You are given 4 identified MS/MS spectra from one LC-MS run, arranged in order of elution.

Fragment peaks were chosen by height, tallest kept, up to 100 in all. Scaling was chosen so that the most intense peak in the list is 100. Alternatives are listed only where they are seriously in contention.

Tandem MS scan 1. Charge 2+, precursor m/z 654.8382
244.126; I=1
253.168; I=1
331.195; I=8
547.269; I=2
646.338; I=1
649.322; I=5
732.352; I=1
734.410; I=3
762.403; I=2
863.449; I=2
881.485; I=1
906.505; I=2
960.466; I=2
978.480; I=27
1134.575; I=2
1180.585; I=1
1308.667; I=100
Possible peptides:
1. IRYESLTDPSK (prob. 90%)
Neutral mass: 1307.662 Da
Stretches of unproven order: I1-S5, P9-K11
Marked peaks: 253.168 [b2-NH3], 331.195 [y3], 547.269 [y5], 649.322 [b5], 734.410 [a6], 762.403 [b6], 863.449 [b7], 960.466 [b8-H2O], 978.480 [b8], 1308.667 [parent]

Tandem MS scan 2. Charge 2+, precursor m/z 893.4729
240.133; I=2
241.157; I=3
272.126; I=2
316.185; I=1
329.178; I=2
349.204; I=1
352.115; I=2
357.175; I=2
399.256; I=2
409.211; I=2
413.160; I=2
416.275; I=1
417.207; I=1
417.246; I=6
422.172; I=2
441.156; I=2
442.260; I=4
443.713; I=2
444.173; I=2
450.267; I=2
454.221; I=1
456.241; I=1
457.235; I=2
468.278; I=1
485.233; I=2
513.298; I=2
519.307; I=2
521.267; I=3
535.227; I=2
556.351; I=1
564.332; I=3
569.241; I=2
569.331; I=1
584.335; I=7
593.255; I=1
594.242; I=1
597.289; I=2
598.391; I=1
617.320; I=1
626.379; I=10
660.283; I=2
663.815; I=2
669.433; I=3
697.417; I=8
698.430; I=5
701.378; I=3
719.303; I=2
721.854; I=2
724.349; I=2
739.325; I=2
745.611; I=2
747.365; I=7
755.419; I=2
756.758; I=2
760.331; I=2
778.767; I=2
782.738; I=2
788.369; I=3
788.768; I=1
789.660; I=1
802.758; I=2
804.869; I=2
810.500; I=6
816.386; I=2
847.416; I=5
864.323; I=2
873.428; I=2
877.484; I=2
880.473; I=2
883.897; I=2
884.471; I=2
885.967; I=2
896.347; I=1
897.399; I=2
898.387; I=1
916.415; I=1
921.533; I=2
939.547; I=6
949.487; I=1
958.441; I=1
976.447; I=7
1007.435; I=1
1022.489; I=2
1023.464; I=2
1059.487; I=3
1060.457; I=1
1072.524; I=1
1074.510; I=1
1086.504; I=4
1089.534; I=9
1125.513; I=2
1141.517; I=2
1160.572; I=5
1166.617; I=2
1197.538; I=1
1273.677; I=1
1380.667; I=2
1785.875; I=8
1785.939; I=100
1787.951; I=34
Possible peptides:
1. LKAEALAIETEAELER (prob. 99%)
Protein match: Major vault protein (MVP, Q3SYU9)
Neutral mass: 1784.931 Da
Stretches of unproven order: L1-E4, T10-E11, A12-E13, L14-R16
Marked peaks: 329.178 [int. KAE], 417.246 [y3], 442.260 [b4], 513.298 [b5], 598.391 [a6], 617.320 [y5], 626.379 [b6], 697.417 [b7], 810.500 [b8], 847.416 [y7], 884.471 [parent-H2O++], 921.533 [b9-H2O], 939.547 [b9], 958.441 [y8-H2O], 976.447 [y8], 1072.524 [y9-NH3], 1089.534 [y9], 1160.572 [y10], 1785.939 [parent]

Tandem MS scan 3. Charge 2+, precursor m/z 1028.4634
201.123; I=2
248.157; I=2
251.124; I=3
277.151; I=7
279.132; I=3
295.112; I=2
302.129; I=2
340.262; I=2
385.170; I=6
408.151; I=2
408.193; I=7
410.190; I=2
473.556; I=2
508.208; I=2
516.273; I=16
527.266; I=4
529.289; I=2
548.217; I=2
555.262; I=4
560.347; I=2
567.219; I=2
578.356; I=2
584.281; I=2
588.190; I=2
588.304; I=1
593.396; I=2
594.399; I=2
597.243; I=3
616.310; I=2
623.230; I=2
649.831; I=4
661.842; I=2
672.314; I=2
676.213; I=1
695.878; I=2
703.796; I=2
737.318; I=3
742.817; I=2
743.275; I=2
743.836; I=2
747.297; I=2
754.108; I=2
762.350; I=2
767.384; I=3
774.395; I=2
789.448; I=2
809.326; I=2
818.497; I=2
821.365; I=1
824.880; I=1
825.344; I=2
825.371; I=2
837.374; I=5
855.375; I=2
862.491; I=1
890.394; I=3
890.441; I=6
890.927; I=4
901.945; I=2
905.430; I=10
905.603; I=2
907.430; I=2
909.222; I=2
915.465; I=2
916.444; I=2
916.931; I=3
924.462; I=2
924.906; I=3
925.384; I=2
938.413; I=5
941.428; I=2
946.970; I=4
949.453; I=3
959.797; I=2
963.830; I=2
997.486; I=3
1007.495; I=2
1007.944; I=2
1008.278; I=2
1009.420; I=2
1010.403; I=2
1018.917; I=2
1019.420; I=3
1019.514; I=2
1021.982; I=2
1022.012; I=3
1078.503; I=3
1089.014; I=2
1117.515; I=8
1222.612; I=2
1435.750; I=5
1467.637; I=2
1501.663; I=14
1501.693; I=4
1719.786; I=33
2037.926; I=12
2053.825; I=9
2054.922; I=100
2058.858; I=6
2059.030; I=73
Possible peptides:
1. IYMFPEGTPDPEYPGNTK (prob. 90%)
Neutral mass: 2054.912 Da
Stretches of unproven order: I1-Y2, P5-T8, P9-D10, P11-Y13, P14-N16, T17-K18
Marked peaks: 248.157 [y2], 277.151 [b2], 408.193 [b3], 516.273 [y5], 527.266 [a4], 555.262 [b4], 742.817 [y14-NH3++], 824.880 [y15++], 890.394 [y16++], 905.430 [y8], 1117.515 [y10], 1501.693 [y14]

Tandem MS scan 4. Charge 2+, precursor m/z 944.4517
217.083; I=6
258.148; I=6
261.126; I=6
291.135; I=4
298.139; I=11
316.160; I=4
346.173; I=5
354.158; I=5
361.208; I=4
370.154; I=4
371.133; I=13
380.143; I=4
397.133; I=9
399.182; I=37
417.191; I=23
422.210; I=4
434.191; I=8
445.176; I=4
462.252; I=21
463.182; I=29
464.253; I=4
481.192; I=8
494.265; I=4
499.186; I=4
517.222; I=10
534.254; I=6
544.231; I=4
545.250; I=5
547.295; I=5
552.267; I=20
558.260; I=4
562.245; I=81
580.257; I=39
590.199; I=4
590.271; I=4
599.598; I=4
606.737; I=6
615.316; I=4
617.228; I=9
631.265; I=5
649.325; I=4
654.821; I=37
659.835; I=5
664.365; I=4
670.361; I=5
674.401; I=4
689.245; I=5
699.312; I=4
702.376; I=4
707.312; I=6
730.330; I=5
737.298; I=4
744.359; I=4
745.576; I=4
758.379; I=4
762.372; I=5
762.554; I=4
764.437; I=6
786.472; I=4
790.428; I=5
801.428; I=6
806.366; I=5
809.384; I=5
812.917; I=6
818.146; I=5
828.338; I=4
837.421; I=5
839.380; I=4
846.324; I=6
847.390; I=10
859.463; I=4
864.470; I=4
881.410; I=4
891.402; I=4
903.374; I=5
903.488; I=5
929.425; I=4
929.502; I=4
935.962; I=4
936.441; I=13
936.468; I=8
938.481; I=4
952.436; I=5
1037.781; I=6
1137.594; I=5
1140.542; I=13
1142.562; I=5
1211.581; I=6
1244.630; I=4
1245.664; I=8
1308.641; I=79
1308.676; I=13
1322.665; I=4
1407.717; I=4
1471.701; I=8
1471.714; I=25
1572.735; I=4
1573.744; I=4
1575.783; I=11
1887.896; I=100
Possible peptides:
1. TDVTYPAGFM(ox)DVISIDK (prob. 99%)
Protein match: 40S ribosomal protein S4 (RPS4Y1, A2VE06)
Neutral mass: 1886.889 Da
Stretches of unproven order: T1-D2, G8-F9, M10-D11, V12-I13, S14-K17
Marked peaks: 217.083 [b2], 298.139 [b3-H2O], 399.182 [b4-H2O], 417.191 [b4], 462.252 [y4], 562.245 [b5-H2O], 580.257 [b5], 654.821 [y12++], 674.401 [y6], 730.330 [b7-H2O], 936.468 [y8], 952.436 [b9], 1140.542 [y10], 1211.581 [y11], 1308.641 [y12], 1471.714 [y13], 1572.735 [y14], 1573.744 [y14 isotope], 1887.896 [parent]

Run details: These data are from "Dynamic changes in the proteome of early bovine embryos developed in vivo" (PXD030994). Organism of origin: Bos taurus. The study follows proteome changes across preimplantation development of bovine embryos produced in vivo in superovulated, inseminated donor cows. Pools of embryos at successive stages (8-12 cell, morula, compact morula, blastocyst in these runs) were compared by label-free spectral counting, with pairwise comparisons between consecutive stages. Proteins were subjected to digestion with trypsin. MS/MS acquired on timsTOF Pro.